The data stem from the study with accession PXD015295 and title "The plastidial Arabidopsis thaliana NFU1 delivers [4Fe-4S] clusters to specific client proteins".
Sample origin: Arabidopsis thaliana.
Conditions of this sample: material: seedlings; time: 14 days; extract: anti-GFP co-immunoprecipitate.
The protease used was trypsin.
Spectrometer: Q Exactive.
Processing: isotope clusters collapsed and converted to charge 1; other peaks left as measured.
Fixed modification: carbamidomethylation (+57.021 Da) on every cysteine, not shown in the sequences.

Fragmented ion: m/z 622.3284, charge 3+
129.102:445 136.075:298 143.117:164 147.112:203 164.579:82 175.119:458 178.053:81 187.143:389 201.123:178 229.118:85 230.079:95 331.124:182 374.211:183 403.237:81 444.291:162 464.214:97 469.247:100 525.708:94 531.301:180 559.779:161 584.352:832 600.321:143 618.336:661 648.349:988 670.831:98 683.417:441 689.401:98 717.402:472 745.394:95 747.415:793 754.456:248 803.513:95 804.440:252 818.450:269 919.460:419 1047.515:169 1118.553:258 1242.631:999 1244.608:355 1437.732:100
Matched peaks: 175.119 = y1; 444.291 = y4; 648.349 = y6; 747.415 = y7; 374.211 = y7++; 818.450 = y8; 531.301 = b4; 618.336 = b5; 717.402 = b6; 804.440 = b7; 919.460 = b8; 1047.515 = b9; 1118.553 = b10; 559.779 = b10++; 584.352 = y6-CH4SO; 683.417 = y7-CH4SO; 754.456 = y8-CH4SO; 600.321 = b5-H2O; 331.124 = int SDQ
Likeliest peptide: RFVQSVSDQAVGM[Oxidation]GVIR
P(correct): 99%
Could also be: -
PTMs: oxidation on M13
Monoisotopic mass: 1863.9625 Da
Precursor mass error: +0.5 ppm
Share of listed intensity explained: 63%
Bond coverage: 10 of 16
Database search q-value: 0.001